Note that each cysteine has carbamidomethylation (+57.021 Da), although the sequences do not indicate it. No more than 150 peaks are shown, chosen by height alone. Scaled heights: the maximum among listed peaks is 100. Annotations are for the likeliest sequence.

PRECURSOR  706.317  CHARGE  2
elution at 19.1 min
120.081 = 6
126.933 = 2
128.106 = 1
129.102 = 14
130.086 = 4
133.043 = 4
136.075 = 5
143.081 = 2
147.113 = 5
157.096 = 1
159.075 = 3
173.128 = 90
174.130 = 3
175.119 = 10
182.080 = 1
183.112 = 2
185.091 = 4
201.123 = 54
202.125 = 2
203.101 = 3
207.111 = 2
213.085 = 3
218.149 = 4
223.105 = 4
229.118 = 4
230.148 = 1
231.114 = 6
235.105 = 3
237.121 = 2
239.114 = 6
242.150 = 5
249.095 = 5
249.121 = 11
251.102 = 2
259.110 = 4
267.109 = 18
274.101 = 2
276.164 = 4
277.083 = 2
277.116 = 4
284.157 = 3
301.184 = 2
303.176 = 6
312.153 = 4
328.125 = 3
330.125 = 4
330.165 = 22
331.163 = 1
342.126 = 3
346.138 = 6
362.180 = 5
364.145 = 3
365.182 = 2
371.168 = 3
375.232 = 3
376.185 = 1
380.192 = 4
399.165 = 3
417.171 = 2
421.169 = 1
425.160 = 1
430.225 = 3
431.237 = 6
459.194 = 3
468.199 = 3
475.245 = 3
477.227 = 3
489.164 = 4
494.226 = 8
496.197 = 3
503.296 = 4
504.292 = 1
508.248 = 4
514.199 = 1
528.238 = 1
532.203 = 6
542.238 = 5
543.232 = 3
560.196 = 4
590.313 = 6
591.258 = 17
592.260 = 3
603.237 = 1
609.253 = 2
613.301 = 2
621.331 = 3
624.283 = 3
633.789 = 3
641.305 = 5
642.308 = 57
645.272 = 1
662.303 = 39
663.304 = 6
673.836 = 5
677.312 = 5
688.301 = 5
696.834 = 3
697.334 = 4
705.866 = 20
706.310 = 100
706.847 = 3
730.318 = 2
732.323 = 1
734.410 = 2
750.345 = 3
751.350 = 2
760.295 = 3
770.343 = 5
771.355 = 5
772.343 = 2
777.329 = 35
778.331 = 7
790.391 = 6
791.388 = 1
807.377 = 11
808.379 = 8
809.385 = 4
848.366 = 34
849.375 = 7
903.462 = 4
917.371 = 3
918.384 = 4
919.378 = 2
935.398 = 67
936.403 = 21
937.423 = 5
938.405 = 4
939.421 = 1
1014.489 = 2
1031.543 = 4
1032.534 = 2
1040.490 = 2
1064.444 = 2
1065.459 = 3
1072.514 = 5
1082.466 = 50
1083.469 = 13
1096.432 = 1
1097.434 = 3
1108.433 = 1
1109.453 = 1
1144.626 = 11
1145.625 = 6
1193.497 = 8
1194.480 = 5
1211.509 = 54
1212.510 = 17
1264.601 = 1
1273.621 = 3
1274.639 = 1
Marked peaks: 120.081 Imm-F, 133.043 Imm-C(cam), 159.075 internal-SA, 173.128 a2, 174.130 a2+i, 175.119 y1, 183.112 b2-H2O, 201.123 b2, 202.125 b2+i, 207.111 internal-FS-CO, 229.118 internal-VE, 235.105 internal-FS, 249.121 internal-EF-CO, 274.101 internal-SAD, 277.116 internal-EF, 303.176 y2, 312.153 b3-H2O, 330.165 b3, 376.185 internal-VEF, 421.169 internal-FSAD, 431.237 y3, 459.194 y8-H2O²⁺, 468.199 y8²⁺, 645.272 y5-NH3, 662.303 y5, 663.304 y5+i, 732.323 b7-H2O, 777.329 y6, 778.331 y6+i, 848.366 y7, 849.375 y7+i, 935.398 y8, 936.403 y8+i, 1082.466 y9, 1083.469 y9+i, 1109.453 b10, 1193.497 y10-H2O, 1194.480 y10-NH3, 1211.509 y10, 1212.510 y10+i
Candidates:
1. TVEFSADACQQR (99%)
Modified residues: only the fixed ones; Formula: C57H90N18O22S; Calculated mass: 1410.6198 Da; Matched intensity: 51%; Cleavages seen: 9 of 11; Measured neutral mass: 1410.619 Da
Further peaks fit a co-eluting peptide: HEFQVEM[Oxidation]TCEGCSGAVTR (3+, m/z 705.30): 267.109 b2, 276.164 y2, 375.232 y3, 503.296 y5, 542.238 b4, 641.305 b5, 770.343 b6, 807.377 y8

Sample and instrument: Cleavage enzyme: trypsin. Acquired with HCD fragmentation.